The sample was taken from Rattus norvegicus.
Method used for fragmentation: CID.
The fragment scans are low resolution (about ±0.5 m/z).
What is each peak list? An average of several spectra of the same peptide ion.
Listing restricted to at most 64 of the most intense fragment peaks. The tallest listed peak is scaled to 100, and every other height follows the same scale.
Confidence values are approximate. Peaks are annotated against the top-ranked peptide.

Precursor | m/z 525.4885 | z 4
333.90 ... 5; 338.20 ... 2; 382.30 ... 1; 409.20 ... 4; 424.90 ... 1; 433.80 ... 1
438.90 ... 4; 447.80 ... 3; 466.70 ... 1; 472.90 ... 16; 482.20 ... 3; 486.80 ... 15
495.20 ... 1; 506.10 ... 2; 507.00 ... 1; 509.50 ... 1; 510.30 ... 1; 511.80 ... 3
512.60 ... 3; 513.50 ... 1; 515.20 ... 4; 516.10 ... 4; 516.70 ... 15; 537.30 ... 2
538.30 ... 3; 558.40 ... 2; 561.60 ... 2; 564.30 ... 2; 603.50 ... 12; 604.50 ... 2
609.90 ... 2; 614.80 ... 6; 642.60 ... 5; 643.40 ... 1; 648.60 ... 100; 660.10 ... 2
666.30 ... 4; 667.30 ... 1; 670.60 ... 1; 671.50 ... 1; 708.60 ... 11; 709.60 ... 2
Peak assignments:
- 338.20: y2+
- 409.20: y3+
- 447.80: b8++
- 472.90: y11+++
- 538.30: y4+
- 603.50: y9++
- 648.60: y15+++
- 660.10: y10++
- 666.30: b6-H2O+
- 667.30: b6-H2O+ isotope
- 708.60: y11++
What it could be:
#1 GVTC(cam)HEPLYKESC(cam)EAYR (0.99)
Mods: carbamidomethylation on C4 and carbamidomethylation on C13 | Bonds covered: 7 of 16 | From protein: Contactin-associated protein 1 (Cntnap1, P97846) | Protein positions: 574-590 | Species: Rattus norvegicus